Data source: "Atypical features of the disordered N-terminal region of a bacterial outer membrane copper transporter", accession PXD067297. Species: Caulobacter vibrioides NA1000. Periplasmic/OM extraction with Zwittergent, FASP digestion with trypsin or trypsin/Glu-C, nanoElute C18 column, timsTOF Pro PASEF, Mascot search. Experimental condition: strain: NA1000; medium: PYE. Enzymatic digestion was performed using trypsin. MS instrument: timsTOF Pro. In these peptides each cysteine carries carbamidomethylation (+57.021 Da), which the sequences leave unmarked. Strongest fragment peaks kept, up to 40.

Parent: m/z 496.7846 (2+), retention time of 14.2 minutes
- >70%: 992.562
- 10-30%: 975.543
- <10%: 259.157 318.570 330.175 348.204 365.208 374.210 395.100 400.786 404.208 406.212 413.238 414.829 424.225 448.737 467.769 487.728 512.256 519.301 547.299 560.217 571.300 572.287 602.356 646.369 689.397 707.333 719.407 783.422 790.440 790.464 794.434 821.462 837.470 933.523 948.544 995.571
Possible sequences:
* RFSGVVTAR (0.90)
Precursor mass error: -1.7 ppm
Matched intensity: 68%
Backbone bonds with an ion: 5 of 8
Species: Caulobacter vibrioides
Interpreted peaks: y3-NH3 = 330.175, b7-H2O 2+ = 365.208, b7 2+ = 374.210, a5 = 519.301, b5 = 547.299, y6 = 602.356, b6 = 646.369, y7 = 689.397, precursor = 992.562